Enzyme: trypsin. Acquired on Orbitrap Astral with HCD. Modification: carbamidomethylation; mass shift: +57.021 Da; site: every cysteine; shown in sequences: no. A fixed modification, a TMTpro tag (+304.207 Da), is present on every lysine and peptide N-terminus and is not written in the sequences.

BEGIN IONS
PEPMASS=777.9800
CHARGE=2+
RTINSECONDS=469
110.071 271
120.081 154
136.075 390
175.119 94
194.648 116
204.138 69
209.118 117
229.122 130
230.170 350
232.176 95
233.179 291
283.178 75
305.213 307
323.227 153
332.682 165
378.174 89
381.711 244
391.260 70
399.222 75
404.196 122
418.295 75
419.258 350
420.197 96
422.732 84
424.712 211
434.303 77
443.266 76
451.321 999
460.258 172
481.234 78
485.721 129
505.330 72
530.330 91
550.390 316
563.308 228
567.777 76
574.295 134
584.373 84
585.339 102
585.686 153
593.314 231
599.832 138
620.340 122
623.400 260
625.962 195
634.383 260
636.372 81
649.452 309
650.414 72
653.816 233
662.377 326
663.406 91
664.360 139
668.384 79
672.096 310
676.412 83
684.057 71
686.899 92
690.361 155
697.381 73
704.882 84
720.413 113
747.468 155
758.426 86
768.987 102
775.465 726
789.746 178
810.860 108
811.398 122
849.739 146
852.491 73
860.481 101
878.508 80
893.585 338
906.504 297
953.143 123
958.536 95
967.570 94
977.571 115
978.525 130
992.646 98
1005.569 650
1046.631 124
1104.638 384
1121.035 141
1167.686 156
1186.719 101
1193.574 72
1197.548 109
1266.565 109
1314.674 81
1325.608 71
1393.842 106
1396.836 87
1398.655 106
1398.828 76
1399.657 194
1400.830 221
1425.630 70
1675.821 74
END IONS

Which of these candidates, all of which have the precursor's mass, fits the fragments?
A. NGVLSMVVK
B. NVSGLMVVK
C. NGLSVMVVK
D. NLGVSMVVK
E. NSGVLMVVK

Candidate E, NSGVLMVVK. The counts of b and y ions that match are 8 for A, 10 for B, 8 for C, 8 for D and 12 for E.

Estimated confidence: confident
Peak annotations: 305.21 is cleaved tag | 391.26 is a1 | 419.26 is b1 | 443.27 is int VLMV | 451.32 is y1 | 550.39 is y2 | 563.31 is b3 | 634.38 is a4 | 649.45 is y3 | 662.38 is b4 | 747.47 is a5 | 758.43 is b5-NH3 | 768.99 is precursor-H2O²⁺ | 775.47 is b5 | 878.51 is a6 | 893.59 is y5 | 906.50 is b6 | 977.57 is a7 | 992.65 is y6 | 1005.57 is b7 | 1104.64 is b8